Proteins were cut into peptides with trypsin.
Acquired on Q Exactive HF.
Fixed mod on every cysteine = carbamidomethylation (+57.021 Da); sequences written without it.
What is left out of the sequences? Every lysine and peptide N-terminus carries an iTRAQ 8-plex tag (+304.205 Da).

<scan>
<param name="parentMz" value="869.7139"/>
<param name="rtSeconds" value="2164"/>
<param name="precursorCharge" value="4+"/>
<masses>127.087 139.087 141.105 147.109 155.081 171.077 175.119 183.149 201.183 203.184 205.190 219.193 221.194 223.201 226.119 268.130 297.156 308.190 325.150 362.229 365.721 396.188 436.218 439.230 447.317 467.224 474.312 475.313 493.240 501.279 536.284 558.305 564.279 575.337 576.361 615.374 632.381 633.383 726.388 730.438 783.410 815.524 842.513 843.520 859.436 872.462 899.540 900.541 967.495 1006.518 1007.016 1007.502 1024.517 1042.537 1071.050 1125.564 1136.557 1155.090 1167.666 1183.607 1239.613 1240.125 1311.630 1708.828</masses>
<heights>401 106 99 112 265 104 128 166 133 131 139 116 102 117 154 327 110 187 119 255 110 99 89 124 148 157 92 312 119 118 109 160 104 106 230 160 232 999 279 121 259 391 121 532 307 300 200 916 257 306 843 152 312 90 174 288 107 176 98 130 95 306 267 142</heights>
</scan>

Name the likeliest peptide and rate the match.
GLTGPIGPP(+15.99)GPAGAPGDKGETGPSGPAGPTGAR [high]

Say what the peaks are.
int. GP-CO (127.09), int. GP (155.08), int. P(+15.99)G (171.08), y1 (175.12), int. GPA (226.12), int. GPP(+15.99) (268.13), int. PAGA (297.16), int. GPP(+15.99)G (325.15), b1 (362.23), int. P(+15.99)GPAG (396.19), int. PP(+15.99)GPA (436.22), a2 (447.32), int. P(+15.99)GPAGA (467.22), b2 (475.31), int. PP(+15.99)GPAG (493.24), y5 (501.28), y6 (558.31), b3 (576.36), b4-H2O (615.37), b4 (633.38), y8 (726.39), b5 (730.44), y9 (783.41), a6 (815.52), b6 (843.52), y26(3+) (859.44), y16(2+) (872.46), b7 (900.54), y11 (967.50), y12-H2O (1006.52), y19(2+) (1007.02), y12-NH3 (1007.50), y12 (1024.52), y20(2+) (1042.54), y21(2+) (1071.05), y13 (1125.56), y23(2+) (1155.09), b10 (1167.67), y24(2+) (1183.61), y25(2+) (1240.13), y15 (1311.63)

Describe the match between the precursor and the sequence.
Referenced to the computed m/z of 869.7152, the error is -1.5 ppm.

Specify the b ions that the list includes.
b1, b2, b3, b4, b5, b6, b7 and b10.

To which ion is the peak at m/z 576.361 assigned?
The ion b3 accounts for m/z 576.361: the first 3 residues (GLT), charge 1+.

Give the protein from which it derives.
Collagen alpha-1(I) chain (A0A8C2SF20), residues 763 to 795; the same sequence is also encoded elsewhere (other genes: 1).